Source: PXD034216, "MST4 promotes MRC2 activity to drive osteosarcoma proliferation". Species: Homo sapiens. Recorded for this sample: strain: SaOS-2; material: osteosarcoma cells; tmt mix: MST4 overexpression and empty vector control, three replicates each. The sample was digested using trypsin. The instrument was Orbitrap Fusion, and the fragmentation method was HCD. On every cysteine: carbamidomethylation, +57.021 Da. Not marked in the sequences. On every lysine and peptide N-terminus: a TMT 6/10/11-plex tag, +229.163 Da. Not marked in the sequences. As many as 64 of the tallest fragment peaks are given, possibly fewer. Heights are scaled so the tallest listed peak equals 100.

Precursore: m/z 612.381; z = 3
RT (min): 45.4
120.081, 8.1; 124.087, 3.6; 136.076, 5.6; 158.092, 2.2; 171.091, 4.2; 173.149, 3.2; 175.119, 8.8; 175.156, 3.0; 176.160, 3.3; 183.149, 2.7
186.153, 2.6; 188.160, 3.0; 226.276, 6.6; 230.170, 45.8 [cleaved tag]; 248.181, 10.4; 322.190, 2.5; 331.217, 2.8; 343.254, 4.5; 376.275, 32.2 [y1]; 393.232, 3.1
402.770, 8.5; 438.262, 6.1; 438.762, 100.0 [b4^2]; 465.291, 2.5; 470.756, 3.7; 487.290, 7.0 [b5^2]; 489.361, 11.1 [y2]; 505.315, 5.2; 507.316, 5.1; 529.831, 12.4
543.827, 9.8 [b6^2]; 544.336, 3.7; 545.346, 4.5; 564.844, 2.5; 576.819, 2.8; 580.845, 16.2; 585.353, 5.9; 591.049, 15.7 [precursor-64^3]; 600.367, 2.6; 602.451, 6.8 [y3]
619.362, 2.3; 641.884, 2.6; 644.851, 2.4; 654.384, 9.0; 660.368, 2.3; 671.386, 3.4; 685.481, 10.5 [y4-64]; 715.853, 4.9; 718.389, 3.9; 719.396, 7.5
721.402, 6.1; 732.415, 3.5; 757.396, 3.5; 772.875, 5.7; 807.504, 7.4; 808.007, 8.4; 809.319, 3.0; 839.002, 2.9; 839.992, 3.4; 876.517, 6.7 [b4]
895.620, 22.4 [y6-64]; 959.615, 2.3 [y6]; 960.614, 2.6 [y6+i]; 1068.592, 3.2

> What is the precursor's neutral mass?
1834.121 Da; that is (m/z − 1.00728) times 3.

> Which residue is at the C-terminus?
The residue is lysine (K).

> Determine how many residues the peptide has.
Number of residues: 10.

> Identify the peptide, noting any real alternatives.
SKSDPIM(+15.99)LLK - almost certain

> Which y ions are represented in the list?
y1, y2, y3 and y6.

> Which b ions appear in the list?
b4, b5 and b6.